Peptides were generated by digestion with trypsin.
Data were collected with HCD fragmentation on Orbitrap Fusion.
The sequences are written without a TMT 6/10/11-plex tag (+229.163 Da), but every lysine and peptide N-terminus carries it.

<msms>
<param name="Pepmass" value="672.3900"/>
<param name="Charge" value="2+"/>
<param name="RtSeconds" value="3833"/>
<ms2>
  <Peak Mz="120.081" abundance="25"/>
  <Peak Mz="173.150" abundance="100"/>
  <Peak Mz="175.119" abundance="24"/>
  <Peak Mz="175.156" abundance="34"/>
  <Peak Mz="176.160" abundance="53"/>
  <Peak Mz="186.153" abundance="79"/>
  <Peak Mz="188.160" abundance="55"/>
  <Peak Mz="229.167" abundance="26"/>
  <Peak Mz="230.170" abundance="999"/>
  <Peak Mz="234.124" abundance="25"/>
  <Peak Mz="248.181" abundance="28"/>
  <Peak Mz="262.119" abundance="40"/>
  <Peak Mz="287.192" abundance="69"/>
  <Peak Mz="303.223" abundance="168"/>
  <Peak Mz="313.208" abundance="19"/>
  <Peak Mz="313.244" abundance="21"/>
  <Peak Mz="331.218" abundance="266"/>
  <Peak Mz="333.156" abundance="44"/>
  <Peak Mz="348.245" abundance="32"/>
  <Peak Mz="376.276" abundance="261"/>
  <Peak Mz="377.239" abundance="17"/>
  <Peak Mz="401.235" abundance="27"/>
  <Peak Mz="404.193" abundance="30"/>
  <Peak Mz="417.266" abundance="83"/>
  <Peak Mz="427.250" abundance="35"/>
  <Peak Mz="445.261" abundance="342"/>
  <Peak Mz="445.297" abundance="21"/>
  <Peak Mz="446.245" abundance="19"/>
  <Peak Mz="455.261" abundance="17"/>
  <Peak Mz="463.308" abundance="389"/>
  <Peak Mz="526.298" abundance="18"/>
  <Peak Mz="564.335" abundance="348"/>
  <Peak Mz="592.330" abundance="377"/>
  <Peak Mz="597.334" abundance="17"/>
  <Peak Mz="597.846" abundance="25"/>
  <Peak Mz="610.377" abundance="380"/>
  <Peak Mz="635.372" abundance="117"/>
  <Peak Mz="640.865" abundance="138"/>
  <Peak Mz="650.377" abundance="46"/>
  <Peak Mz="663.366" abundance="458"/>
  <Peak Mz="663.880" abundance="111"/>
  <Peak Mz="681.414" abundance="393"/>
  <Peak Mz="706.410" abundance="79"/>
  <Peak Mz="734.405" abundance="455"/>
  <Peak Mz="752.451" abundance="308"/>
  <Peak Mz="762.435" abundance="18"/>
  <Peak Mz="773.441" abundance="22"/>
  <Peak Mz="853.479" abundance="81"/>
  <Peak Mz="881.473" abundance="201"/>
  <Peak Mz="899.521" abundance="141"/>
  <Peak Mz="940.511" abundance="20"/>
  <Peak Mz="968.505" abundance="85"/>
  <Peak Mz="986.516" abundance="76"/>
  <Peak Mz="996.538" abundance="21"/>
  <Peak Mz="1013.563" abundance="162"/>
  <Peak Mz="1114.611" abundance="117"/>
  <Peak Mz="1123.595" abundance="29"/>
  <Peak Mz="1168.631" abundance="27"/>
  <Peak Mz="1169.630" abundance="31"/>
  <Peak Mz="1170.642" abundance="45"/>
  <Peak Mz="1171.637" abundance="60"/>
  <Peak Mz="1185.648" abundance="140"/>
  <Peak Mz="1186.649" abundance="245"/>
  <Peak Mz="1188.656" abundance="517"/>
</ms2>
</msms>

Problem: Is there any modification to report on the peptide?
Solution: No, nothing to report.

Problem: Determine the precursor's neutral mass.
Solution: 1342.765 Da, which is the difference m/z − 1.00728 multiplied by 2.

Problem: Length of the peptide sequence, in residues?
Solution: 8 residues in total.

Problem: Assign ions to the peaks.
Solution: [(376.276, "y1"), (463.308, "y2"), (610.377, "y3"), (681.414, "y4"), (752.451, "y5"), (899.521, "y6"), (1013.563, "y7"), (331.218, "b1"), (445.261, "b2"), (592.330, "b3"), (663.366, "b4"), (734.405, "b5"), (881.473, "b6"), (968.505, "b7"), (445.297, "y2-H2O"), (996.538, "y7-NH3"), (427.250, "b2-H2O"), (303.223, "a1"), (417.266, "a2"), (564.335, "a3"), (635.372, "a4"), (706.410, "a5"), (853.479, "a6"), (940.511, "a7"), (663.880, "precursor-NH3++"), (234.124, "int. NF-CO"), (262.119, "int. NF"), (333.156, "int. NFA"), (404.193, "int. NFAA"), (120.081, "immonium F"), (230.170, "tag ion")]

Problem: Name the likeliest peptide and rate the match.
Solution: TNFAAFSK
Certainty: 99%